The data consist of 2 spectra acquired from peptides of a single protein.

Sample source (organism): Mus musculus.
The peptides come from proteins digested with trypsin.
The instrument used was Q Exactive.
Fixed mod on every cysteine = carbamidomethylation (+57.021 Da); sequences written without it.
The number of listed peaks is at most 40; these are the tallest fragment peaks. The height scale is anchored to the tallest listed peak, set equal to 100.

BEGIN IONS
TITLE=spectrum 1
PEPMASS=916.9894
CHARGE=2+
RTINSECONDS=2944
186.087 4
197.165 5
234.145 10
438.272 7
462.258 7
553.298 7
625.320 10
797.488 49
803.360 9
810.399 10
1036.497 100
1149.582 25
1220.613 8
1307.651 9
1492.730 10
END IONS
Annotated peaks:
234.145: y2
462.258: y4
625.320: y5
810.399: y7
1036.497: y9
1149.582: y10
1220.613: y11
1307.651: y12
1492.730: y14
797.488: b8
438.272: b4-NH3
186.087: internal NA
Potential peptides: {"KVLNASAIPEGQYIDSK": "99%"}

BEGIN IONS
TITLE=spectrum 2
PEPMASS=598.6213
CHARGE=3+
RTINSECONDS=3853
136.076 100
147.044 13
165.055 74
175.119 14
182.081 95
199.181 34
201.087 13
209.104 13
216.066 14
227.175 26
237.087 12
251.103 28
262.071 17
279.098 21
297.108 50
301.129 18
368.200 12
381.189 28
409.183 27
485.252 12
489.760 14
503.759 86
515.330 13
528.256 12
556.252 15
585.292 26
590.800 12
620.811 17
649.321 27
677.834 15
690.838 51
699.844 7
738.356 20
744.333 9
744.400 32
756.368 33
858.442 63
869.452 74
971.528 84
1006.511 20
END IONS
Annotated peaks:
182.081: y1
297.108: y2
201.087: b2
409.183: b4
556.252: b5
756.368: b7
869.452: b8
1006.511: b9
503.759: b9++
585.292: b10++
620.811: b11++
649.321: b12++
699.844: b13++
279.098: y2-H2O
738.356: b7-H2O
690.838: b13-H2O++
381.189: a4
528.256: a5
199.181: internal LI-CO
209.104: internal AH
227.175: internal LI
301.129: internal HY
485.252: internal HFSL
136.076: imm. Y
Potential peptides: {"AEAHFSLIHYAGTVDY": "99%"}

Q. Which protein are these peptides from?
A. Myosin-2 (Myh2, G3UW82).